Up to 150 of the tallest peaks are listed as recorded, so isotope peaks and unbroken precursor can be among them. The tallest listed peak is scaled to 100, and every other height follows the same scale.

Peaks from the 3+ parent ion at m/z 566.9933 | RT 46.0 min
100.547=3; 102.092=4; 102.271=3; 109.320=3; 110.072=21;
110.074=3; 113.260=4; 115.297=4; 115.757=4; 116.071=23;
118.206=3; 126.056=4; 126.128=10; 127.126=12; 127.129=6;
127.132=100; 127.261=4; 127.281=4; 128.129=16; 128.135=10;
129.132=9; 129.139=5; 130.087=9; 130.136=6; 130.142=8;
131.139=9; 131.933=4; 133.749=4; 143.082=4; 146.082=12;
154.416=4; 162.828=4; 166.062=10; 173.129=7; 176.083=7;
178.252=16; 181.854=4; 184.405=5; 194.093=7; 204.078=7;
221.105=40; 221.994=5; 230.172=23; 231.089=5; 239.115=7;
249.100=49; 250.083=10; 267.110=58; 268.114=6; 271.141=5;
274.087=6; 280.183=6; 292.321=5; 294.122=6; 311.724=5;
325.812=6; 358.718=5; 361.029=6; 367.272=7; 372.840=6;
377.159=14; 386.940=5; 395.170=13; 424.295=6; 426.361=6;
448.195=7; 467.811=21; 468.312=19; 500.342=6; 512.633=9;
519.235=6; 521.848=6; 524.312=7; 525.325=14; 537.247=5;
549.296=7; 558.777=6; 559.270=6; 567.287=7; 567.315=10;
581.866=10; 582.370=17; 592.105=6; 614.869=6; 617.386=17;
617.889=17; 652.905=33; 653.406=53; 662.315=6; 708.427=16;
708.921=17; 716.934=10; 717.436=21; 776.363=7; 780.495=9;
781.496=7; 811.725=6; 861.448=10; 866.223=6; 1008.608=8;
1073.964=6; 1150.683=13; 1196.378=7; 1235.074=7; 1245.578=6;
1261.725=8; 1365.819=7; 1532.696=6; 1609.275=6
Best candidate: EHQAALDSNK(tmt)K(tmt)
Assignment confidence: firm
Chemical formula: C67[13C]8H125N19[15N]2O23 | Calculated mass: 1697.9466 Da | Backbone bonds with an ion: 8 of 10 | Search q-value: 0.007 | Protein match: Peptidase M23 (Dhaf_4740, B8FYY3) | Position in protein: 203-213 | Taxon: Desulfitobacterium hafniense | Observed mass: 1697.958 Da | Order taken from the database: E1-H2
Assignments: 367.27 y(2)++, 424.30 y(3)++, 467.81 y(4)++, 525.33 y(5)++, 581.87 y(6)++, 617.39 y(7)++, 652.91 y(8)++, 716.93 y(9)++, 267.11 b(2), 395.17 b(3), 537.25 b(5), 708.43 y(9)-NH3++, 249.10 b(2)-H2O, 377.16 b(3)-H2O, 448.20 b(4)-H2O, 519.24 b(5)-H2O, 239.12 a(2), 271.14 internal QAA, 110.07 immonium H, 230.17 intact tag, 126.13 tag reporter, 127.13 tag reporter, 127.13 tag reporter, 127.13 tag reporter, 128.13 tag reporter, 128.14 tag reporter, 129.13 tag reporter, 129.14 tag reporter, 130.14 tag reporter, 130.14 tag reporter, 131.14 tag reporter, 268.11 b(2) isotope, 468.31 y(4)++ isotope, 617.89 y(7)++ isotope, 653.41 y(8)++ isotope

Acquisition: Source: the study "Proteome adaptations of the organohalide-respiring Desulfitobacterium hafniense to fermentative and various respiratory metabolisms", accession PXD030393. The biological source of the sample is Desulfitobacterium hafniense DCB-2. Conditions of this sample: strain: DCB-2; material: cells; extract: OFF-Gel peptide fraction; fraction: 08. enzyme=trypsin. The fragmentation method was HCD, and the measurements were made on Orbitrap Fusion Lumos.